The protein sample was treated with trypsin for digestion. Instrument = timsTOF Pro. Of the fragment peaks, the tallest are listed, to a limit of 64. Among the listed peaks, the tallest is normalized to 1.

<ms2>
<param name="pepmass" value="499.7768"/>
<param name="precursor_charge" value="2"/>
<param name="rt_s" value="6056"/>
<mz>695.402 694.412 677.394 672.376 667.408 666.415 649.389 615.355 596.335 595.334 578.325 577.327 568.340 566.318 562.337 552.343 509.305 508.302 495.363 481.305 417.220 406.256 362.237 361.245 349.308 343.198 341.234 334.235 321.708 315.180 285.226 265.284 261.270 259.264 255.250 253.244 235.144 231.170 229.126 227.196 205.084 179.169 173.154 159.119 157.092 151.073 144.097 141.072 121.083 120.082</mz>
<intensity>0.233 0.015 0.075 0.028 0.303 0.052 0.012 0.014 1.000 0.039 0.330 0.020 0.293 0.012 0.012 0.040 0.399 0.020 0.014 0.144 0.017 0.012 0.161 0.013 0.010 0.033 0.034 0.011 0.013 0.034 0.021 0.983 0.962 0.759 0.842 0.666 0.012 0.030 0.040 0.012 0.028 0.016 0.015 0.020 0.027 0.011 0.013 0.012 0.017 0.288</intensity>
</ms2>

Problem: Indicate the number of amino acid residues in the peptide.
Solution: 7 residues in total.

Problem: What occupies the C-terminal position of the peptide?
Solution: Aspartate, symbol D.

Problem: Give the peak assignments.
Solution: 205.084 y2 | 362.237 b1 | 509.305 b2 | 596.335 b3 | 695.402 b4 | 578.325 b3-18 | 677.394 b4-18 | 334.235 a1 | 481.305 a2 | 568.340 a3 | 667.408 a4 | 120.082 imm F

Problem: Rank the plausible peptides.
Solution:
1. [+304.2071]-GFSVVAD, 90%

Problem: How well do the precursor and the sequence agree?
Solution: The computed m/z is 499.7775; the error is therefore -1.5 ppm.